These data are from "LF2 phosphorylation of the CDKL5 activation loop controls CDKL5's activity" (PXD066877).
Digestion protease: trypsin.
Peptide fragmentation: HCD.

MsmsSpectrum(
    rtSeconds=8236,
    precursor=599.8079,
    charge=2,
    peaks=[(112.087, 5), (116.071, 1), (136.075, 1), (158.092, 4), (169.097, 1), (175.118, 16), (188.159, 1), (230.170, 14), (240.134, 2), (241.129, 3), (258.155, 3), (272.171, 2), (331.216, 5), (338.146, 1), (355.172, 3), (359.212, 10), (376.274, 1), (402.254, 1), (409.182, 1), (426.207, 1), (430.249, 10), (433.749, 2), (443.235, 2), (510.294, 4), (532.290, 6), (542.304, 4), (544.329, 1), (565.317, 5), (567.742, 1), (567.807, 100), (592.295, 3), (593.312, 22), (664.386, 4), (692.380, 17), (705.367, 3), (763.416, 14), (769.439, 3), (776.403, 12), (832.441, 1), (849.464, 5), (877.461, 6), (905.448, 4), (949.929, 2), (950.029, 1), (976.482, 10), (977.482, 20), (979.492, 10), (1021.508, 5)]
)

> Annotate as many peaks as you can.
imm(R-NH3) = 112.087; imm(Y) = 136.075; y1-NH3 = 158.092; y1 = 175.118; cleaved tag = 230.170; y2-CH4SO = 258.155; a1 = 331.216; b1 = 359.212; a2 = 402.254; b2 = 430.249; y4-CH4SO = 443.235; y5-CH4SO = 542.304; a3 = 565.317; p-CH4SO++ = 567.807; b3 = 593.312; a4 = 664.386; b4 = 692.380; y6-CH4SO = 705.367; b5 = 763.416; y7-CH4SO = 776.403; a6 = 849.464; b6 = 877.461

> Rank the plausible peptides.
[TMT6plex]-EAYVANM[Oxidation]R
Match probability: 99%

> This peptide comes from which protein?
EF-hand domain-containing protein (CHLRE_07g347050v5, A0A2K3DL29), residues 474 to 481; the same sequence is also encoded elsewhere (other genes: 1).

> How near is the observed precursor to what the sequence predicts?
Compared with the calculated m/z (599.8080), the error amounts to -0.2 ppm.